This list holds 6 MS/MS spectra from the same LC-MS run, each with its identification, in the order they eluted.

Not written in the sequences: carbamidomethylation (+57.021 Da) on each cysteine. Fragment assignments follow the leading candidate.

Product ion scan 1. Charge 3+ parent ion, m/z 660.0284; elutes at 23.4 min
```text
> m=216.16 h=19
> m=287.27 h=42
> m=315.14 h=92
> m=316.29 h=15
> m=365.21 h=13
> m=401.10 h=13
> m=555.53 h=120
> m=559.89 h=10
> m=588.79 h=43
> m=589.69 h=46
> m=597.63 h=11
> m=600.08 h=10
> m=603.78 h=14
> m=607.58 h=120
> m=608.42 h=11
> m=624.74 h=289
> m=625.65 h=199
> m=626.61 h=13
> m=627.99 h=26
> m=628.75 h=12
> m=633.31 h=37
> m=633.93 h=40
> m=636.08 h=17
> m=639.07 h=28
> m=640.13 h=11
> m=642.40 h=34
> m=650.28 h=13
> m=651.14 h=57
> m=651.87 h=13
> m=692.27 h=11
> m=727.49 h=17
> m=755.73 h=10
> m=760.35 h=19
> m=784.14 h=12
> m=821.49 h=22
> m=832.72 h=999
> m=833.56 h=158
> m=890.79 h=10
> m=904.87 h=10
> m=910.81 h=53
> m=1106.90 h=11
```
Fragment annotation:
m/z 832.72: y17^2
m/z 910.81: y19^2 +GV
m/z 315.14: b4
m/z 287.27: a4
m/z 555.53: y17^3 or y11-H2O^2
m/z 607.58: y19^3 or y12^2
Peptide: SAGVPIAAPSANISGRPSPTK
Confidence: good, 90%
Formula: C85H144N26O28; Monoisotopic mass: 1977.0643 Da; Explained intensity: 53%

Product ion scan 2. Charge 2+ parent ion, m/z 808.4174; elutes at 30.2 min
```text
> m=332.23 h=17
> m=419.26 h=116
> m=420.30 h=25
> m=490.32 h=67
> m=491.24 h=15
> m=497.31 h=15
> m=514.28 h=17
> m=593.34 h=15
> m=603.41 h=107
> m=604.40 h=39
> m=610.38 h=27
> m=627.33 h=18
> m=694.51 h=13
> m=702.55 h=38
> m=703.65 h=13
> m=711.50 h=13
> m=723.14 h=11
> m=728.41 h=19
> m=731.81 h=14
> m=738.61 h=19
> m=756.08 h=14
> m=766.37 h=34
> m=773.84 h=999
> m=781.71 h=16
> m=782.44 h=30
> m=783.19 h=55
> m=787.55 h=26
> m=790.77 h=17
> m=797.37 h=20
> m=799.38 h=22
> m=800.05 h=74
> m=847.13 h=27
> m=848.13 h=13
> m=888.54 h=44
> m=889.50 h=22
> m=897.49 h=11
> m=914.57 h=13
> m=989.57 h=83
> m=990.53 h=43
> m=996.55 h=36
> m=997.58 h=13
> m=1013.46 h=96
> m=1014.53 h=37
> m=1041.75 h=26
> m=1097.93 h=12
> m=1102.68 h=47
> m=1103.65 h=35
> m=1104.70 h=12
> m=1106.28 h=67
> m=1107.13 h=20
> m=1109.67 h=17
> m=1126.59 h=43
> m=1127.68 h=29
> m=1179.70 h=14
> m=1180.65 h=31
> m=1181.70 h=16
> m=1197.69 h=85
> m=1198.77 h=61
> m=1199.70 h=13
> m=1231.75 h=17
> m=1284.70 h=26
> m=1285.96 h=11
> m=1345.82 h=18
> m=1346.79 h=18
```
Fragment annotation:
m/z 419.26: y4
m/z 490.32: y5 +A
m/z 603.41: y6 +L
m/z 702.55: y7 +V
m/z 888.54: y9 +DA
m/z 989.57: y10 +T
m/z 1102.68: y11 +L
m/z 1013.46: b10
m/z 1126.59: b11 +L
m/z 1197.69: b12 +A
m/z 1284.70: b13 +S
m/z 610.38: b6-NH3
m/z 996.55: b10-NH3
m/z 1180.65: b12-NH3
m/z 799.38: parent-H2O^2
m/z 420.30: y4 iso1
m/z 491.24: y5 iso1
m/z 604.40: y6 iso1
m/z 703.65: y7 iso1
m/z 889.50: y9 iso1
m/z 990.53: y10 iso1
m/z 997.58: b10-NH3 iso1
m/z 1014.53: b10 iso1
m/z 1103.65: y11 iso1
m/z 1127.68: b11 iso1
m/z 1181.70: b12-NH3 iso1
m/z 1198.77: b12 iso1
Peptide: GNVNELTDAVLASANK
Confidence: firm, 99%
Formula: C67H114N20O26; Monoisotopic mass: 1614.8213 Da; Explained intensity: 41%

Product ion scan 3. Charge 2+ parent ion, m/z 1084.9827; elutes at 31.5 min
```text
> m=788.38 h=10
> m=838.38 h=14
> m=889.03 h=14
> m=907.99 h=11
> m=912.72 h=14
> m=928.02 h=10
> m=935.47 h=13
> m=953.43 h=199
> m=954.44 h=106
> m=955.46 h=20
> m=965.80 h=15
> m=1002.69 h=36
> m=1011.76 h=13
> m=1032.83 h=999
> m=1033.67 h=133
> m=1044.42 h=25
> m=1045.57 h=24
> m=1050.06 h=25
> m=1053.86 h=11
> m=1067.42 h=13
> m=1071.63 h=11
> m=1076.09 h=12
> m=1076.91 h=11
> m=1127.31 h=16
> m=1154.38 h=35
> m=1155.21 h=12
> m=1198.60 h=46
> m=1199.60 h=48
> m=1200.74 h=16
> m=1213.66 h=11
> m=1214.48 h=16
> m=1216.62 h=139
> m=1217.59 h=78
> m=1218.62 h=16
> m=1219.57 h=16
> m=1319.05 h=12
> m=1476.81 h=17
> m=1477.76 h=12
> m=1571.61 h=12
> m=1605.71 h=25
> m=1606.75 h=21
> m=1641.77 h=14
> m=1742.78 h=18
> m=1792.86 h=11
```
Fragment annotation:
m/z 953.43: y8
m/z 1216.62: b11
m/z 1605.71: b14 +PYE
m/z 1198.60: b11-H2O
m/z 1199.60: b11-NH3
m/z 954.44: y8 iso1
m/z 1200.74: b11-NH3 iso1
m/z 1217.59: b11 iso1
m/z 1606.75: b14 iso1
Peptide: VTILTADNQEMPYEGETEE
Confidence: good, 90%
Formula: C91H141N21O38S; Monoisotopic mass: 2167.9467 Da; Explained intensity: 29%; Protein match: Exodeoxyribonuclease 7 small subunit (xseB, A0A1H0LVB9); Location: 55-73

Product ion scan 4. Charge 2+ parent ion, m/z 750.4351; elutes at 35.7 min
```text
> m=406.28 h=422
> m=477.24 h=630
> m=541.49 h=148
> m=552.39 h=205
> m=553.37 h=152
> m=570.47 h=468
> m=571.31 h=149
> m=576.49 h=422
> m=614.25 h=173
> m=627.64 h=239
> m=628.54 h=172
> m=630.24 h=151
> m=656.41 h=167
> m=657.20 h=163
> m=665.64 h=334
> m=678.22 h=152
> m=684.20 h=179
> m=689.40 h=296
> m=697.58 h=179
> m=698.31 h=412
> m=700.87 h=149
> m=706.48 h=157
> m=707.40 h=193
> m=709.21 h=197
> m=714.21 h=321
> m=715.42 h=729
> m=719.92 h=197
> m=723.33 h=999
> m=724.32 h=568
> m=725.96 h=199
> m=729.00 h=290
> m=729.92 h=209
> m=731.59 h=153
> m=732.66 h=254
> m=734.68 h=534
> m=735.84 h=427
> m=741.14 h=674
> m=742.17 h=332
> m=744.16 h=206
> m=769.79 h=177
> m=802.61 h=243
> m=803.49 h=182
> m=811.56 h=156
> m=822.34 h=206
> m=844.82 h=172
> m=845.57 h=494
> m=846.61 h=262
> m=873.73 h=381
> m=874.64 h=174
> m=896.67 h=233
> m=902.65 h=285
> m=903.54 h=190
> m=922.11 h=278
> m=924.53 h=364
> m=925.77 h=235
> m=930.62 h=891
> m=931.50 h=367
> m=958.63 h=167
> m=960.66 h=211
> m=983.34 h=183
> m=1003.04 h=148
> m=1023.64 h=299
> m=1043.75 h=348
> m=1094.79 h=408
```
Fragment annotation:
m/z 406.28: y3 +MQK
m/z 477.24: y4 +A
m/z 576.49: y5 +V
m/z 689.40: y6 +I
m/z 802.61: y7 +I
m/z 873.73: y8 +A
m/z 930.62: y9 +G
m/z 1043.75: y10 +I
m/z 665.64: y14^2
m/z 570.47: b7
m/z 698.31: b9 +GA
m/z 811.56: b10 +I
m/z 924.53: b11 +I
m/z 1023.64: b12 +V
m/z 1094.79: b13 +A
m/z 552.39: b7-H2O
m/z 571.31: b7 iso1
m/z 874.64: y8 iso1
m/z 931.50: y9 iso1
Peptide: AVTGGAIGAIIVAMQK
Confidence: firm, 99%
Formula: C66H118N18O19S; Monoisotopic mass: 1498.8541 Da; Explained intensity: 37%

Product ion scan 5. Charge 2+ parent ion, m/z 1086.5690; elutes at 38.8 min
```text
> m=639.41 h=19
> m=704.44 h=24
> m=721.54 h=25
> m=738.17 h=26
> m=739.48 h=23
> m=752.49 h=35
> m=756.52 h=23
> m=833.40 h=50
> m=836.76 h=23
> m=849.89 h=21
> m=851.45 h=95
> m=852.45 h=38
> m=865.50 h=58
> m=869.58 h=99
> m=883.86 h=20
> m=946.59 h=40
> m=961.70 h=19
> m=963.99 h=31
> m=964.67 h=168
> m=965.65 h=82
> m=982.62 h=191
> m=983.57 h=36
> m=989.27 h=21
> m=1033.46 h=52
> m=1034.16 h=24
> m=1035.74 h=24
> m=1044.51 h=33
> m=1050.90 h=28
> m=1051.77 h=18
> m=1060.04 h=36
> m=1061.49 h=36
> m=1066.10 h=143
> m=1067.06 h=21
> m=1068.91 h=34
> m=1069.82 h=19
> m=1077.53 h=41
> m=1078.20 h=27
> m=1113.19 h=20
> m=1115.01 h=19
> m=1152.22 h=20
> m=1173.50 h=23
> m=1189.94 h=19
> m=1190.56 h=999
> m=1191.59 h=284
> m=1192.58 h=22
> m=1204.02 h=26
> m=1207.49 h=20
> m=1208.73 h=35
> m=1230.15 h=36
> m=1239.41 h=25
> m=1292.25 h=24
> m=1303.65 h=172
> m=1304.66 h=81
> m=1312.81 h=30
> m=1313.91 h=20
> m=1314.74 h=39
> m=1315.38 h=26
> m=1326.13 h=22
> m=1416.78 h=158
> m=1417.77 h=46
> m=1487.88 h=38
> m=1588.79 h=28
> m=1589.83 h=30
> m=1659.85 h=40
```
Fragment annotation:
m/z 704.44: y6
m/z 833.40: y7 +E
m/z 946.59: y8 +L
m/z 1190.56: y10 +PF
m/z 1303.65: y11 +I
m/z 1416.78: y12 +L
m/z 1487.88: y13 +A
m/z 1588.79: y14 +T
m/z 1659.85: y15 +A
m/z 756.52: b8
m/z 869.58: b9 +L
m/z 982.62: b10 +I
m/z 1173.50: y10-NH3
m/z 739.48: b8-NH3
m/z 851.45: b9-H2O
m/z 964.67: b10-H2O
m/z 1208.73: b12-H2O
m/z 983.57: b10 iso1
m/z 1191.59: y10 iso1
m/z 1304.66: y11 iso1
m/z 1417.77: y12 iso1
m/z 1589.83: y14 iso1
Peptide: QVVSVATALIPFLENDDANR
Confidence: good, 90%
Formula: C95H154N26O32; Monoisotopic mass: 2171.1222 Da; Explained intensity: 67%; Protein match: DNA-directed RNA polymerase subunit beta (rpoB, A0AAC9W5P9); Location: 645-664

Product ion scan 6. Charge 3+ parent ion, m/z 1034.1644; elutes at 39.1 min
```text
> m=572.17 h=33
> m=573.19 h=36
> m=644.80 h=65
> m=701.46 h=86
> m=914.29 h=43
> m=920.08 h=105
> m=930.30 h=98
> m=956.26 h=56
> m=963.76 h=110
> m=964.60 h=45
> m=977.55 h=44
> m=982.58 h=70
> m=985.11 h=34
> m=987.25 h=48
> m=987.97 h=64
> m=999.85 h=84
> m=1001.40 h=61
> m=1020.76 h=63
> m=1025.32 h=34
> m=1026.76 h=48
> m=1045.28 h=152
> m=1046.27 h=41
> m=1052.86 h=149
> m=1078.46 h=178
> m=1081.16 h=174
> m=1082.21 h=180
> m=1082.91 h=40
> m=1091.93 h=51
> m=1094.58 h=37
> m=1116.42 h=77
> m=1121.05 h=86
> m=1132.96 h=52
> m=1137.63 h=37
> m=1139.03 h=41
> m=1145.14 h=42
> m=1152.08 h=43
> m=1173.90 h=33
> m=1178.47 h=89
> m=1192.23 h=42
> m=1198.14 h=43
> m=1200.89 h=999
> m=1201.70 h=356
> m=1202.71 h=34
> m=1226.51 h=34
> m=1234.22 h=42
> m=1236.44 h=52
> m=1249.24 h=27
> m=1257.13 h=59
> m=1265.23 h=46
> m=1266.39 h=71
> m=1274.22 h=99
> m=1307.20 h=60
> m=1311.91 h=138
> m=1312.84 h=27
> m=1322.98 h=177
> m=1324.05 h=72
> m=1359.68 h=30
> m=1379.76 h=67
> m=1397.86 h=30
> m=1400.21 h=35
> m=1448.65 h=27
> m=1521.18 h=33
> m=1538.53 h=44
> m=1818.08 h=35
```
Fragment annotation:
m/z 644.80: y10^2
m/z 930.30: y15^2
m/z 987.25: y16^2 +N
m/z 1052.86: y17^2 +M
m/z 1081.16: y18^2 +G
m/z 1152.08: y20^2 +AA
m/z 1200.89: y21^2 +P
m/z 1322.98: y23^2 +DE
m/z 920.08: y24^3 +L
m/z 963.76: y25^3 +M
m/z 701.46: b6
Peptide: VLMLDEPAAGMNPNETEELMETIHFIR
Confidence: good, 90%
Formula: C134H214N34O44S3; Monoisotopic mass: 3099.4715 Da; Explained intensity: 38%

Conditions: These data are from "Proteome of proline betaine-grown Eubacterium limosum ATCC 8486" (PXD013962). organism=Eubacterium limosum. The sample was digested using trypsin. Measured on Orbitrap Fusion. Fragment m/z values are accurate only to about 0.5.